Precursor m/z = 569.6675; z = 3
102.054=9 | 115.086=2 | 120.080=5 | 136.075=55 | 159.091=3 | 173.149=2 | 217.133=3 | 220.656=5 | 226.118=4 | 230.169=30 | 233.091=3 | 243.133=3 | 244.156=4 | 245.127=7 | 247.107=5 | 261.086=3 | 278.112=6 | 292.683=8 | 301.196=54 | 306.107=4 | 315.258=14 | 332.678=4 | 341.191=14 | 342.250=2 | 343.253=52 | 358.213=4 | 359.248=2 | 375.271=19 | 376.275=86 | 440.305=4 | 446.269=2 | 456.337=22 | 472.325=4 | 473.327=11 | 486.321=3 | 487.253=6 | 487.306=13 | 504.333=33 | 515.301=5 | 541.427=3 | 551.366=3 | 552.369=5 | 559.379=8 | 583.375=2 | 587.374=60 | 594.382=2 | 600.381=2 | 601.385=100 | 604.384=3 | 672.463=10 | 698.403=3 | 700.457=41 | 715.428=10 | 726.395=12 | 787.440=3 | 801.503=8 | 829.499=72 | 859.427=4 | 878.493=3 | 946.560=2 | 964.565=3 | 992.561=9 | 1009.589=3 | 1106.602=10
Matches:
1. [+229.1629]-IPFIEYNPQK[+229.1629] - almost certain
Precursor mass error: -0.1 ppm | Bond coverage: 9 of 9 | Order taken from the database: none
Peak assignments: 102.054 is Imm-E | 120.080 is Imm-F | 136.075 is Imm-Y | 217.133 is int. PF-CO | 226.118 is int. PQ | 230.169 is whole tag | 243.133 is int. IE | 244.156 is y2-NH3²⁺ | 245.127 is int. PF | 278.112 is int. YN | 292.683 is y3-NH3²⁺ | 301.196 is y3²⁺ | 315.258 is a1 | 343.253 is b1 | 358.213 is y4²⁺ | 359.248 is y1-NH3 | 376.275 is y1 | 440.305 is b2 | 486.321 is y2-H2O | 487.253 is int. PFIE | 487.306 is y2-NH3 | 504.333 is y2 | 559.379 is a3 | 583.375 is y3-H2O | 587.374 is b3 | 601.385 is y3 | 672.463 is a4 | 698.403 is y4-NH3 | 700.457 is b4 | 715.428 is y4 | 801.503 is a5 | 829.499 is b5 | 878.493 is y5 | 964.565 is a6 | 992.561 is b6 | 1106.602 is b7

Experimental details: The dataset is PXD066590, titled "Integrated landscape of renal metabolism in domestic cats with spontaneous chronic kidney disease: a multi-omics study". The sample originates from Felis catus. Recorded for this sample: material: kidney cortex. Digestion was done with trypsin. Recorded on Orbitrap Fusion Lumos.